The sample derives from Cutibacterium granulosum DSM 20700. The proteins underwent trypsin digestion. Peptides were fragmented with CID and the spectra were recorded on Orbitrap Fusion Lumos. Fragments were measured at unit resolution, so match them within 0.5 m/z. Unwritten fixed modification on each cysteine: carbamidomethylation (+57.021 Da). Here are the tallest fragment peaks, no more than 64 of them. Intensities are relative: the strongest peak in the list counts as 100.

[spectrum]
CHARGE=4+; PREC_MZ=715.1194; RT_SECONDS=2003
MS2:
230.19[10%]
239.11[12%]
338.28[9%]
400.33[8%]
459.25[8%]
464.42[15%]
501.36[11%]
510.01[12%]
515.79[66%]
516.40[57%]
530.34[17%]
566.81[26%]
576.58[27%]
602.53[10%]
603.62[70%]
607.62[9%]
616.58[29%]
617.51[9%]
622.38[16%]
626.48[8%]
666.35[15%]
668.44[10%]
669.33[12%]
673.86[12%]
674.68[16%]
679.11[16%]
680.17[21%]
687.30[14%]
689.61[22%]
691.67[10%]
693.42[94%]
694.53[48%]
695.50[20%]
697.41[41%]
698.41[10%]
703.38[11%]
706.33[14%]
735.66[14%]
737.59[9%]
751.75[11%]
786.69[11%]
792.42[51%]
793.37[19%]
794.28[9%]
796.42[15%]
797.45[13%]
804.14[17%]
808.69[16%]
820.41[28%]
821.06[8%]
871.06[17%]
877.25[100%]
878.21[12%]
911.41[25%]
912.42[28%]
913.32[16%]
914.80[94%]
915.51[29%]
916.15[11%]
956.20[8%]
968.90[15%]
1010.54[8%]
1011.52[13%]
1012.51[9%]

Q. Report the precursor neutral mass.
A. With 1.00728 as the proton mass, (m/z − 1.00728) × 4 = 2856.448 Da.

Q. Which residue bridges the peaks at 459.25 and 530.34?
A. Peak-to-peak difference 71.09; matches alanine (A), residue mass 71.04.

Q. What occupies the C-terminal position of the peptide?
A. Residue: arginine (R).

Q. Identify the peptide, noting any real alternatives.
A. TKGLTGQHVDTLHLNPDTHVYAFHR [almost certain]

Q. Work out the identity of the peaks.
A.
b2	230.19
b4	400.33
y3	459.25
b5	501.36
y8(2+)	515.79
y4	530.34
b12(2+)	626.48
b7-18	668.44
y11(2+) or y17(3+)	679.11
y5	693.42
y5 M+1	694.53
y12(2+)	735.66
b14(2+)	751.75
y6	792.42
y6 M+1	793.37
y13(2+)	804.14
b15(2+)	808.69
y23(3+)	877.25
y7-18 or y15(2+)	911.41
b17(2+)	914.80
y16(2+)	968.90

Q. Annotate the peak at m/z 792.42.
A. The ion at m/z 792.42 is y6, corresponding to the last 6 residues (VYAFHR), charge 1+.

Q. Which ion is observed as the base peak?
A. The peak at m/z 877.25 comes from y23(3+), that is, the last 23 residues (GLTGQHVDTLHLNPDTHVYAFHR), charge 3+.

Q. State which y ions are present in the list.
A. y3, y4, y5, y6, y8, y12, y13, y16 and y23.